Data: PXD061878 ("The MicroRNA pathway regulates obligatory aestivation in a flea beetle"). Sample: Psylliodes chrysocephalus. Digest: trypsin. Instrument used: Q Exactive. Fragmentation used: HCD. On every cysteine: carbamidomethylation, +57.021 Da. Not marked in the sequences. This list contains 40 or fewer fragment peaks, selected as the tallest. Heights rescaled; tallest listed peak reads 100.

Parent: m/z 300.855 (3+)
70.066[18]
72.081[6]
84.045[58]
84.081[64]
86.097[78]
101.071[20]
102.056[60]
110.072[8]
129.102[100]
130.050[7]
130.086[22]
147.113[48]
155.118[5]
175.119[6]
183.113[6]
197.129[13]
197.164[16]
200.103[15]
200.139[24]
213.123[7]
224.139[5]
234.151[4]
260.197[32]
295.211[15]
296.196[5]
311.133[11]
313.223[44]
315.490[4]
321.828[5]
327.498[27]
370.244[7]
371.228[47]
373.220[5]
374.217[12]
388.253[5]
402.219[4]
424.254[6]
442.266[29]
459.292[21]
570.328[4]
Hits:
* KALEAQIK (confidence 99%)
Mods: none
Elemental formula: C40H73N11O12
Cleavages seen: 6 of 7
Protein match: Myosin heavy chain, muscle (PSYICH_LOCUS1747, A0A9P0CBR1)
Taxon: Psylliodes chrysocephalus
What each peak is: 147.113 -> y1; 260.197 -> y2; 388.253 -> y3; 459.292 -> y4; 200.139 -> b2; 313.223 -> b3; 442.266 -> b4; 129.102 -> y1-H2O; 130.086 -> y1-NH3; 370.244 -> y3-H2O; 371.228 -> y3-NH3; 570.328 -> y5-H2O; 183.113 -> b2-NH3; 295.211 -> b3-H2O; 296.196 -> b3-NH3; 424.254 -> b4-H2O; 213.123 -> b4-NH3^2+; 200.103 -> int AQ; 84.045 -> imm. E-H2O; 84.081 -> imm. K-NH3; 86.097 -> imm. L/I; 101.071 -> imm. Q; 102.056 -> imm. E